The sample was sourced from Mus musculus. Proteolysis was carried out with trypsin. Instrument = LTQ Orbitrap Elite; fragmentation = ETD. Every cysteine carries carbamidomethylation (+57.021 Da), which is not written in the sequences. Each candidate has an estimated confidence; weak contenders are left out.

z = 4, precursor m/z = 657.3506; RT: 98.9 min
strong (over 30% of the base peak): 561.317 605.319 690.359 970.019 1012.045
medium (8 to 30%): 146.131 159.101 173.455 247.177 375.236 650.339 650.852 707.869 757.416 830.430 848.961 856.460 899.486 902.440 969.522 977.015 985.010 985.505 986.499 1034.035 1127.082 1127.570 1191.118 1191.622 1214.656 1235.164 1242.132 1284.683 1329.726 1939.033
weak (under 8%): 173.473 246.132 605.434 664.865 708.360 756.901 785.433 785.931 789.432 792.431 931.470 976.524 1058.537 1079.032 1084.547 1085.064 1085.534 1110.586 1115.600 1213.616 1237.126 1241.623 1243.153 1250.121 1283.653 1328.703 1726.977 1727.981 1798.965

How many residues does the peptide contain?
23 amino acid residues.

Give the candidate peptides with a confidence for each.
KTQWEDPRLQNVAITGPAVPYSR
Match confidence: confident
Alternative assignments: none

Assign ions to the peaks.
789.43	y7
159.10	z1 +R
246.13	z2 +S
605.32	z5 +VPY
830.43	z8 +GPA
931.47	z9 +T
1115.60	z11 +AI
1214.66	z12 +V
1328.70	z13 +N
664.87	z13++
785.43	z15++ +LQ
969.52	z18++ +DPR
1034.04	z19++ +E
1127.08	z20++ +W
1191.12	z21++ +Q
1241.62	z22++ +T
146.13	c1 +K
247.18	c2 +T
375.24	c3 +Q
561.32	c4 +W
690.36	c5 +E
902.44	c7 +DP
1058.54	c8 +R
650.34	c10++ +LQ
756.90	c12++ +NV
792.43	c13++ +A
848.96	c14++ +I
899.49	c15++ +T
976.52	c17++ +GP
1012.05	c18++ +A
1191.62	c21++ +VPY
1235.16	c22++ +S
1329.73	z13+H
1939.03	z18+H
785.93	z15++ iso1
970.02	z18++ iso1
1242.13	z22++ iso1

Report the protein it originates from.
E3 ubiquitin-protein ligase NEDD4 (Nedd4, P46935), residues 485 to 507.

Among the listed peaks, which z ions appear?
z1, z2, z5, z8, z9, z11, z12, z13, z15, z18, z19, z20, z21 and z22.

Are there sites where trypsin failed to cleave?
2 left uncut: after K1 and R8.